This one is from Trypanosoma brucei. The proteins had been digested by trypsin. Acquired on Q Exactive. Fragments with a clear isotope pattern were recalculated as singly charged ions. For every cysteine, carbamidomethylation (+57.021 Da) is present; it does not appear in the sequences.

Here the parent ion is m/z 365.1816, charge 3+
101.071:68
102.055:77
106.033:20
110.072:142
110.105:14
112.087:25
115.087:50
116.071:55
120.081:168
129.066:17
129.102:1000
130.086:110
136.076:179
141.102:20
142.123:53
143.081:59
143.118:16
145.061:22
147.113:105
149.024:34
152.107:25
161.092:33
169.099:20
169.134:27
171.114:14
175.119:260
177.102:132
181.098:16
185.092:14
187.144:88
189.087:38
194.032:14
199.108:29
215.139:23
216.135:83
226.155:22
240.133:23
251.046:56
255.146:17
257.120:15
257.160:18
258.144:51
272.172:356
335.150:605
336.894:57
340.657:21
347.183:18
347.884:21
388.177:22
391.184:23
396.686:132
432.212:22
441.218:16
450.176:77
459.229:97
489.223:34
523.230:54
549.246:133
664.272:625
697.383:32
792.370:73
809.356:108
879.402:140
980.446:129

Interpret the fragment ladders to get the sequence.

Precursor (3+) at m/z 365.1816: neutral mass 1092.523 Da.

The y ions, taken from the C-terminus, build up from water plus a proton (19.018):
y1 175.119: +156.101 = R
y2 335.150: +160.031 = C(+57.02)
y3 450.176: +115.026 = D
y4 549.246: +99.070 = V
y5 664.272: +115.026 = D
y6 792.370: +128.098 = K
y7 879.402: +87.032 = S
y8 980.446: +101.044 = T
Subtract the last y ion from the whole peptide (MH+): 113.08 = L/I

The peptide assignment is LTSKDVDCR, for which the calculated mass is 1092.523 Da. The steps do not tell L from I, so the letters chosen there are not shown by the ladders.

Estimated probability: 0.99
Assignments:
112.09 → immonium R-NH3
175.12 → y1
187.14 → a2
215.14 → b2
335.15 → y2
388.18 → y6-NH3(2+)
396.69 → y6(2+)
432.21 → internal-TSKD
450.18 → y3
549.25 → y4
664.27 → y5
792.37 → y6
879.40 → y7
980.45 → y8